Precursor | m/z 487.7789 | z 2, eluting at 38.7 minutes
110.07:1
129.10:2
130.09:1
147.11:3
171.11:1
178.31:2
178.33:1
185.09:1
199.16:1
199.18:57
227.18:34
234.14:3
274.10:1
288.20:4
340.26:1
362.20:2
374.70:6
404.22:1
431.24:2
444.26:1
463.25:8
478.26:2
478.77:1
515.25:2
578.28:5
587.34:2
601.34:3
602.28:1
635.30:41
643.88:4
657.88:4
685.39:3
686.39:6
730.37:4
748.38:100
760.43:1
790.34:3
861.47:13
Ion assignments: 147.11 y(1) | 234.14 y(2) | 362.20 y(3) | 463.25 y(4) | 578.28 y(5) | 635.30 y(6) | 748.38 y(7) | 374.70 y(7)(2+) | 861.47 y(8) | 431.24 y(8)(2+) | 227.18 b(2) | 340.26 b(3) | 129.10 y(1)-18 | 130.09 y(1)-17 | 730.37 y(7)-18 | 199.18 a(2) | 478.77 precursor-18(2+) | 171.11 internal-LG | 274.10 internal-GDT
Interpretation: LLLGDTQSK
ID confidence: almost certain, 99%
Mods: none; Chemical formula: C42H75N11O15; Calculated monoisotopic mass: 973.5444 Da; Mass error: -1.2 ppm; Backbone bonds with an ion: 8 of 8

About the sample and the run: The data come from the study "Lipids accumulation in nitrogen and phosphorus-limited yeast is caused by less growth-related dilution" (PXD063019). Species in the dataset: Yarrowia lipolytica and Rhodotorula toruloides. Recorded for this sample: strain: IFO0880; material: cells; method: label-free data-dependent acquisition, Orbitrap Fusion Lumos. The digest was prepared with trypsin. Fragmentation by HCD.